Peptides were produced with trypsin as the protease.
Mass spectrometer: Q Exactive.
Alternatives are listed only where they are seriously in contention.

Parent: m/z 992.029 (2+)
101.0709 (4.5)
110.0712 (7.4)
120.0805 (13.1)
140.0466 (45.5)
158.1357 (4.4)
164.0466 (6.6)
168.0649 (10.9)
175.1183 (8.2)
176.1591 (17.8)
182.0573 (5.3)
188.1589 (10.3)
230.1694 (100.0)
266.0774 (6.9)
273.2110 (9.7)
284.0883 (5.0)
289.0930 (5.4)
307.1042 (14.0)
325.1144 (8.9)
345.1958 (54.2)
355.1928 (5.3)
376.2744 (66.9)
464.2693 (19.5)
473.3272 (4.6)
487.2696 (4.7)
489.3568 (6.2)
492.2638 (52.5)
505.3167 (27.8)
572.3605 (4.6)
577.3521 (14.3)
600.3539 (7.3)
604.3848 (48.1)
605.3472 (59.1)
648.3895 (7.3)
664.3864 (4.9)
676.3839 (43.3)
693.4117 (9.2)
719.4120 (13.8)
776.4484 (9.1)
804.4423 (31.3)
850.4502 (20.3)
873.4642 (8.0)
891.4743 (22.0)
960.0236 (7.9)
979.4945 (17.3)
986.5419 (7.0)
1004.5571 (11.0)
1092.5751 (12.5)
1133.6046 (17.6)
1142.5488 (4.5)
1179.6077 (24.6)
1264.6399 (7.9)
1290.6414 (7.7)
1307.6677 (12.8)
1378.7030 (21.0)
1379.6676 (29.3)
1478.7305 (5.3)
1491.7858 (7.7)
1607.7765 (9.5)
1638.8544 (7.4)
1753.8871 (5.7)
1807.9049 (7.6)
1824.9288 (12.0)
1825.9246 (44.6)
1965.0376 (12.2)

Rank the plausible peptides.
(tmt)-DFLAQSLEMDVEK(tmt) (almost certain, 99%)

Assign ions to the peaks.
230.1694 (tag ion); 376.2744 (y1); 605.3472 (b3); 345.1958 (b1); 492.2638 (b2); 604.3848 (y3); 676.3839 (b4); 804.4423 (b5); 1379.6676 (b10); 505.3167 (y2); 1179.6077 (y8); 891.4743 (b6); 1378.7030 (y10); 850.4502 (y5); 464.2693 (a2); 1133.6046 (b8); 979.4945 (y6); 577.3521 (a3); 719.4120 (y4); 120.0805 (Imm-F); 1307.6677 (y9); 1092.5751 (y7); 1004.5571 (b7); 1607.7765 (b12); 776.4484 (a5); 873.4642 (b6-18); 1264.6399 (b9); 1491.7858 (y11); 1290.6414 (y9-17); 1638.8544 (y12); 648.3895 (a4); 986.5419 (b7-18); 1478.7305 (b11); 101.0709 (Imm-Q)

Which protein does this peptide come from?
non-specific serine/threonine protein kinase (NEMVEDRAFT_v1g216329, A7SRJ0), residues 452 to 464.

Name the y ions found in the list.
y1, y2, y3, y4, y5, y6, y7, y8, y9, y10, y11 and y12.